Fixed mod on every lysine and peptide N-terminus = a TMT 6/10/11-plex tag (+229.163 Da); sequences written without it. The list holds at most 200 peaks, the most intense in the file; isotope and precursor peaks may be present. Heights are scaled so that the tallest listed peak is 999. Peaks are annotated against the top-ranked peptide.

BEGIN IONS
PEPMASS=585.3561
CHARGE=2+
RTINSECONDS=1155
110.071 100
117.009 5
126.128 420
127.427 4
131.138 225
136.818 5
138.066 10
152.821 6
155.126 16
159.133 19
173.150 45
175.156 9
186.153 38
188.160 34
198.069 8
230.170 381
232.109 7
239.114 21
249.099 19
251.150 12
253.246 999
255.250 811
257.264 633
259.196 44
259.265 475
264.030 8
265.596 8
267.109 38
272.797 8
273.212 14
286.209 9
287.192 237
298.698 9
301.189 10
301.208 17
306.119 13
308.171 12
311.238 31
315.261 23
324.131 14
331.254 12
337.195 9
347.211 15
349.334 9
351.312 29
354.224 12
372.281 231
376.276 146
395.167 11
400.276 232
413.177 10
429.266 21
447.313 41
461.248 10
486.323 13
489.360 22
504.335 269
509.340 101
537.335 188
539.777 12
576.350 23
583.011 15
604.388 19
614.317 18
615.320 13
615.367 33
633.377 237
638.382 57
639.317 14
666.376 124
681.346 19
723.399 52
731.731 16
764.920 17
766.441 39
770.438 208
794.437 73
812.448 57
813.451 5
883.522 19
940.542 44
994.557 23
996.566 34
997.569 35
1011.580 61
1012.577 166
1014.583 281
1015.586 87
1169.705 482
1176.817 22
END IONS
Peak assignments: imm(H) 110.07, reporter ion 126.13, reporter ion 131.14, cleaved tag 230.17, a1 259.20, b1 287.19, int(HEG-H2O) 306.12, int(HEG) 324.13, a2 372.28, y1 376.28, int(HEGA) 395.17, b2 400.28, y2 447.31, y3-H2O 486.32, y3 504.34, a3 509.34, b3 537.34, prec-H2O(2+) 576.35, y4-H2O 615.37, y4 633.38, a4 638.38, b4 666.38, b5 723.40, a6 766.44, y5 770.44, b6 794.44, y6 883.52, prec 1169.71
Proposed sequence: GLHEGAK - 0.99
Error: +0.6 ppm
Matched intensity: 47%
Backbone bonds with an ion: 6 of 6
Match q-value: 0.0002
Residues the ladder does not order: none

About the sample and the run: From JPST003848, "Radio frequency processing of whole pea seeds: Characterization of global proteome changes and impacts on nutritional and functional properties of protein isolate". Sample organism: Lathyrus oleraceus subsp. oleraceus. The sample: material: seed protein isolate. Proteins were subjected to digestion with trypsin. The peptides were measured on Q Exactive.